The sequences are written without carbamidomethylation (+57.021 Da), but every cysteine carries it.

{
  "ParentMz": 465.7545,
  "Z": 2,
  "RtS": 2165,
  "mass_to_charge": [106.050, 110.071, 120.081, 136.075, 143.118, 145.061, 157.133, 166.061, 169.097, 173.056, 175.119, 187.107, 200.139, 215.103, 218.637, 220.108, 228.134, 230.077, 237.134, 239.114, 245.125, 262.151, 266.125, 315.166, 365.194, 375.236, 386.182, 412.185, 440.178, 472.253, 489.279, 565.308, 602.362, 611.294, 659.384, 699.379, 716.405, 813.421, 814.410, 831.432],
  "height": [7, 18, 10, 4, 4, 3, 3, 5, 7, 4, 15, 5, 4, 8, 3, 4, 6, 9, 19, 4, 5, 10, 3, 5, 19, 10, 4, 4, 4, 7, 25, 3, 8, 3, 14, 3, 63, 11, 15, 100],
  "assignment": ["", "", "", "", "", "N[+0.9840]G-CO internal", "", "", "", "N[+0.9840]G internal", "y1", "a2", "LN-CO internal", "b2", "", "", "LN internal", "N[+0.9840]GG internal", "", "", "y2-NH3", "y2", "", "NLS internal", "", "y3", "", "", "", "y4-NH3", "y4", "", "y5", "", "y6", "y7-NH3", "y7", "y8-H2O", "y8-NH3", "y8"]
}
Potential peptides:
1) VN[+0.9840]GGLNLSR (very strong)
Precursor mass error: +1.5 ppm; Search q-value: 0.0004; Organism: Homo sapiens; Measured neutral mass: 929.494 Da; Residues whose order the peaks leave open: none

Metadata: Species sampled: Homo sapiens. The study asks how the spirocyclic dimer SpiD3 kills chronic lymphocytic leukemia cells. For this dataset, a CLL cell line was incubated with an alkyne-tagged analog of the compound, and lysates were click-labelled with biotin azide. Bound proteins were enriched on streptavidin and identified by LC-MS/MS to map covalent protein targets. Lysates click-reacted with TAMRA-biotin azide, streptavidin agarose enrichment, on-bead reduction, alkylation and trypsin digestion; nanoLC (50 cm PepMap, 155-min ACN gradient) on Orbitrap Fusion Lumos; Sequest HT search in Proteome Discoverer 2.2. Digested with trypsin. MS2 spectra: HCD, acquired on Orbitrap Fusion Lumos.